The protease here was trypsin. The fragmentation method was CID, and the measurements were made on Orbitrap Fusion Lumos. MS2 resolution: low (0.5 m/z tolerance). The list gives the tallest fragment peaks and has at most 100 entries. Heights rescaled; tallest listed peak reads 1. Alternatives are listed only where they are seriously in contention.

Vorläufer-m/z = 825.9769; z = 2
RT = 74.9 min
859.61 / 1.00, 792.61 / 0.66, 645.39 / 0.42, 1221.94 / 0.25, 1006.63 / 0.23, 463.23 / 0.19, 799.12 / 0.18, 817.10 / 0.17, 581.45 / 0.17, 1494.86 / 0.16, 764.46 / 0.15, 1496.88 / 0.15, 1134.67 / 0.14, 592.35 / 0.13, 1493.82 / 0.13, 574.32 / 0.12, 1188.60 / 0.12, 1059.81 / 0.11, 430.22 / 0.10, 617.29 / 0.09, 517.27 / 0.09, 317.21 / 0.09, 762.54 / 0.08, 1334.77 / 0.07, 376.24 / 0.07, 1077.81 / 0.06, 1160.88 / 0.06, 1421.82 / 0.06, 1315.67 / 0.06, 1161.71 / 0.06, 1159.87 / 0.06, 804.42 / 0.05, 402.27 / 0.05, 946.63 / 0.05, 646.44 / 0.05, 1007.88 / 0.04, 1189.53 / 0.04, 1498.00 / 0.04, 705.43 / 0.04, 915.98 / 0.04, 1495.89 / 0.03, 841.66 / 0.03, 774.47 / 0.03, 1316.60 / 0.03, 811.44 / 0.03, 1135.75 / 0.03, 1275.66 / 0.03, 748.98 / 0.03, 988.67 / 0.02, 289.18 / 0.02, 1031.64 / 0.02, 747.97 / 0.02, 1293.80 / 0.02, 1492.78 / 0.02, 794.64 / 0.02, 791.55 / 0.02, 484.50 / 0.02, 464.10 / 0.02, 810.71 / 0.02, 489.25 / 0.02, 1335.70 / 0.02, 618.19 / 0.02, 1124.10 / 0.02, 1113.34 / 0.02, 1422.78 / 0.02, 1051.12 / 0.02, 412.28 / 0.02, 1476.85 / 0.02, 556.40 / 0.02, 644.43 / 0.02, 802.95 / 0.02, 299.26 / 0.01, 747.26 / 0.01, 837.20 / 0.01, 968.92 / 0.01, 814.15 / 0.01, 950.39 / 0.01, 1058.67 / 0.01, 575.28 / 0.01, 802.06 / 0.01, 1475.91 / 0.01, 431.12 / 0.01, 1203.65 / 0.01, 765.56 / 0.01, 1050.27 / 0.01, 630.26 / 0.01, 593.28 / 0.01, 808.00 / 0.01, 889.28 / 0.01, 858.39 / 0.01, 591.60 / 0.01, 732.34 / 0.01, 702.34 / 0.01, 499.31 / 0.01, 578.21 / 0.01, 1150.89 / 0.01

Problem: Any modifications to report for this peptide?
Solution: Yes. To be listed: a TMT 6/10/11-plex tag on the N-terminus and a TMT 6/10/11-plex tag on K12.

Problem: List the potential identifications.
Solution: (tmt)-SISGAFPGIESK(tmt)
Probability correct: 99%
Lower-ranked matches: none in contention

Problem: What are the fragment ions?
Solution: a_1 (289.18), b_1 (317.21), y_1 (376.24), a_2 (402.27), b_2 (430.22), b_2 M+1 (431.12), y_2 (463.23), y_2 M+1 (464.10), a_3 (489.25), b_3 (517.27), b_4 (574.32), y_3 (592.35), y_3 M+1 (593.28), a_5 (617.29), b_5 (645.39), b_5 M+1 (646.44), y_4 (705.43), y_5 (762.54), a_6 (764.46), b_6-H2O (774.47), b_6 (792.61), precursor-H2O²⁺ (817.10), y_6-H2O (841.66), y_6 (859.61), b_8 (946.63), y_7-H2O (988.67), y_7 (1006.63), a_9 (1031.64), b_9 (1059.81), y_8 (1077.81), y_9 (1134.67), y_9 M+1 (1135.75), b_10 (1188.60), b_10 M+1 (1189.53), y_10 (1221.94), b_11 (1275.66), y_11 (1334.77), y_11 M+1 (1335.70)

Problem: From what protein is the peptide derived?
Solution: Neutrophil collagenase (MMP8, P22894), residues 412 to 423.

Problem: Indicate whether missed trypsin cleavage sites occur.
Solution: No, none.